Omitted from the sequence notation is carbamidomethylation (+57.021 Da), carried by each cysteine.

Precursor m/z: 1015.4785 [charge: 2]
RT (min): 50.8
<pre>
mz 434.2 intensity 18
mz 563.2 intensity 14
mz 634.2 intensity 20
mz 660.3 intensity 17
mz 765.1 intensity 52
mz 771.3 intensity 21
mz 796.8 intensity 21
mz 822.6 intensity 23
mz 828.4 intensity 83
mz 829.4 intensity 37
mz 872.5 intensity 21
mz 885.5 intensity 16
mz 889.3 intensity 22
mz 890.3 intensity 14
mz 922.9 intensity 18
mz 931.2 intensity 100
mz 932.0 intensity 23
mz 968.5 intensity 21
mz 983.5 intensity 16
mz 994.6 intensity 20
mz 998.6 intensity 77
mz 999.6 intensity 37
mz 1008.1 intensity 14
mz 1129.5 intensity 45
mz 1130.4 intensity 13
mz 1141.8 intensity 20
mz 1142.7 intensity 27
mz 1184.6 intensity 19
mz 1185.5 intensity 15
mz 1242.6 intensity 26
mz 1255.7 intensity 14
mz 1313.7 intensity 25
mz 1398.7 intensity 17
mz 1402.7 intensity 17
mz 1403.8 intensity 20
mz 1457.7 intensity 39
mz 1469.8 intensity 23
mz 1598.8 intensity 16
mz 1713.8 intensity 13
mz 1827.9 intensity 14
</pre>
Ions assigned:
828.4 b9-H2O
829.4 b9-H2O isotope
922.9 y18++
968.5 y9
1184.6 y11
1185.5 y11 isotope
1255.7 y12
1402.7 y13
Match: GEALSVAFASEGQYQ[Deamidated]DTGAK
Assignment confidence: 15%
Not ruled out: GEALSVAFASEGQ[Deamidated]YQDTGAK (prob. 10%)
Too few site-determining ions to place the modification firmly.
Observed mass: 2028.942 Da

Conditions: The sample analysed here came from Cutibacterium granulosum DSM 20700. The proteins were cleaved with trypsin. Mass spectrometer: Orbitrap Fusion Lumos. Fragmentation method: CID. Fragment masses are of low resolution, good to about 0.5 m/z.